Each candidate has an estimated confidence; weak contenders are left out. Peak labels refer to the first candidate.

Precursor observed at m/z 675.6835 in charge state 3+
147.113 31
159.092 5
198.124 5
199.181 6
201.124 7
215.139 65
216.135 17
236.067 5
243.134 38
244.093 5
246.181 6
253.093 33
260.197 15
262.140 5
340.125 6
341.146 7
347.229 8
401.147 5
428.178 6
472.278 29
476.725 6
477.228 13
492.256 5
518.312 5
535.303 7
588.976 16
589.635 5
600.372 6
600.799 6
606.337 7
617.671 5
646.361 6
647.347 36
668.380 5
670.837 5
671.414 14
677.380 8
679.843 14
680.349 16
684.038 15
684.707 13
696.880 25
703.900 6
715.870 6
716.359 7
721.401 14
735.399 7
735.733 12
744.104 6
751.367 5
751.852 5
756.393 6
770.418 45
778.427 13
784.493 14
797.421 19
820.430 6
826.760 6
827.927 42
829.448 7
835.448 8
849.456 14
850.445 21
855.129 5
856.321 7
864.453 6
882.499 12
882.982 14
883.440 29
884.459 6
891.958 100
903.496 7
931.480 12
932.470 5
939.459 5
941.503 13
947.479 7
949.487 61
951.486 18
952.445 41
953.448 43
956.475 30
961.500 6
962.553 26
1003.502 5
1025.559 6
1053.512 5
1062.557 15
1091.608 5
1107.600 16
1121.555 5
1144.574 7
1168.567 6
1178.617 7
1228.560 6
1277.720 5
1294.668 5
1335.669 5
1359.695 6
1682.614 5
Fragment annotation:
* 147.11 = y1
* 246.18 = y2
* 347.23 = y3
* 850.45 = y7
* 951.49 = y8
* 647.35 = y11++
* 696.88 = y12++
* 770.42 = y13++
* 827.93 = y14++
* 891.96 = y15++
* 956.48 = y16++
* 243.13 = b2
* 883.44 = y15-NH3++
* 947.48 = y16-H2O++
* 215.14 = a2
Proposed sequence: LEQDFVSRVTEC(cam)LTTVK
Confidence in the match: 0.99
Modifications: carbamidomethylation on C12
Molecular formula: C87H145N23O30S
Precursor error: +1.9 ppm
Share of listed intensity explained: 36%
Backbone bonds with an ion: 11 of 16
Neutral mass: 2024.029 Da

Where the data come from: Taxon: Homo sapiens. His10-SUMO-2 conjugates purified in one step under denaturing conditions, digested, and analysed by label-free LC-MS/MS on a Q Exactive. Digestion: trypsin. Which fragmentation method? HCD.